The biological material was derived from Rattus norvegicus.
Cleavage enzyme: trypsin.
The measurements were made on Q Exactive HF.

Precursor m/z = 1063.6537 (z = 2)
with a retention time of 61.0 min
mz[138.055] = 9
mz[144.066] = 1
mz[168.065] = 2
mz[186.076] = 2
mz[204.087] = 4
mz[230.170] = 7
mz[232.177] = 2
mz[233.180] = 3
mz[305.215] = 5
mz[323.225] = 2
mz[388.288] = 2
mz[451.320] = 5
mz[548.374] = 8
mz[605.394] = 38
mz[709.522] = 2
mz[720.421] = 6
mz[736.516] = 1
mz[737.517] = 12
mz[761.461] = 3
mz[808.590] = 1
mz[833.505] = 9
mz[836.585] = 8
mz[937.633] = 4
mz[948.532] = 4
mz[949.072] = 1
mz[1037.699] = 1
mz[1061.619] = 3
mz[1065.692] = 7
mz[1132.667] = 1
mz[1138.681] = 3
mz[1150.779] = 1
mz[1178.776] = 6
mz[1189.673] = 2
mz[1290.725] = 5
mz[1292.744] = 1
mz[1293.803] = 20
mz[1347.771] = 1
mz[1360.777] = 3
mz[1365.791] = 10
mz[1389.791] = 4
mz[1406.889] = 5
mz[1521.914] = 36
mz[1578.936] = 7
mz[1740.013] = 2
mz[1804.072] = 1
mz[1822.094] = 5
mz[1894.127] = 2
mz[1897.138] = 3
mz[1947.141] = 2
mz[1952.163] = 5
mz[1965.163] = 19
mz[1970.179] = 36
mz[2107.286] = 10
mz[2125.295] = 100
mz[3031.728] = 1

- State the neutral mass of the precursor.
  2125.293 Da = 2 × (m/z − 1.00728).

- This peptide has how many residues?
  Residues: 11.

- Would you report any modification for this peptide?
  Yes, namely a TMTpro tag on the N-terminus, a TMTpro tag on K1 and a TMTpro tag on K11.

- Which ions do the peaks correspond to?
  y1 = 451.320 | y2 = 548.374 | y3 = 605.394 | y4 = 720.421 | y5 = 833.505 | y6 = 948.532 | y7 = 1061.619 | y8 = 1189.673 | y9 = 1290.725 | y10 = 1389.791 | b1 = 737.517 | b2 = 836.585 | b3 = 937.633 | b4 = 1065.692 | b5 = 1178.776 | b6 = 1293.803 | b7 = 1406.889 | b8 = 1521.914 | b8^2 = 761.461 | b9 = 1578.936 | a1 = 709.522 | a2 = 808.590 | a4 = 1037.699 | a5 = 1150.779 | whole tag = 305.215

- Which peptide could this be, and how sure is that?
  [TMTpro]-K[TMTpro]VTQLDLDGPK[TMTpro] [almost certain]

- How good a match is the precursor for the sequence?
  Theoretical m/z = 1063.6537, thus error = 0.0 ppm.